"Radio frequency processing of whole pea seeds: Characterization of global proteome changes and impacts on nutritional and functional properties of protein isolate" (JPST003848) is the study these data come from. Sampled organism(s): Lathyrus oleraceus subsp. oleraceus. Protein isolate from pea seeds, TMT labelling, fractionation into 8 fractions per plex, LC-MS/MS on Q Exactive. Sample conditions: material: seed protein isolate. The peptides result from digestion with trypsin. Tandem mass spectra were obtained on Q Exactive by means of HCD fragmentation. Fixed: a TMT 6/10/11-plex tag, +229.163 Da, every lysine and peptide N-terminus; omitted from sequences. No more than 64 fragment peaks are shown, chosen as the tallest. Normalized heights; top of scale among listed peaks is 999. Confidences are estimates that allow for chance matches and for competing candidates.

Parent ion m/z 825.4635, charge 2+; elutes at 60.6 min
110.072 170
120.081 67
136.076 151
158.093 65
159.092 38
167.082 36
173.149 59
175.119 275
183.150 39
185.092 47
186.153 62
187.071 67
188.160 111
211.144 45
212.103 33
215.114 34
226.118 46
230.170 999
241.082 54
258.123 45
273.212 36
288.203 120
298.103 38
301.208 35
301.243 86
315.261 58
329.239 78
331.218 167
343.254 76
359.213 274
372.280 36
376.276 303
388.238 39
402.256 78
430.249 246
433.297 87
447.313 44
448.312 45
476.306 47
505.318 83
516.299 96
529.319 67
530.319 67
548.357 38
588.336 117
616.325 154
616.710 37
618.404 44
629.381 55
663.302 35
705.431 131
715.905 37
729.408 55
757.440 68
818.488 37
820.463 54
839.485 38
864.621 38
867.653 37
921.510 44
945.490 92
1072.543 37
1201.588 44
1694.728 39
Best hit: EAWLTDSIEK (confidence 99%)
PTMs: only the fixed ones; Error: +2.8 ppm; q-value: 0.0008; Order not fixed by the main ion series: none
Assignments: 159.09 imm W | 230.17 cleaved tag | 331.22 a1 | 359.21 b1 | 376.28 y1 | 402.26 a2 | 430.25 b2 | 505.32 y2 | 588.34 a3 | 616.33 b3 | 618.40 y3 | 705.43 y4 | 729.41 b4 | 820.46 y5 | 921.51 y6 | 945.49 b6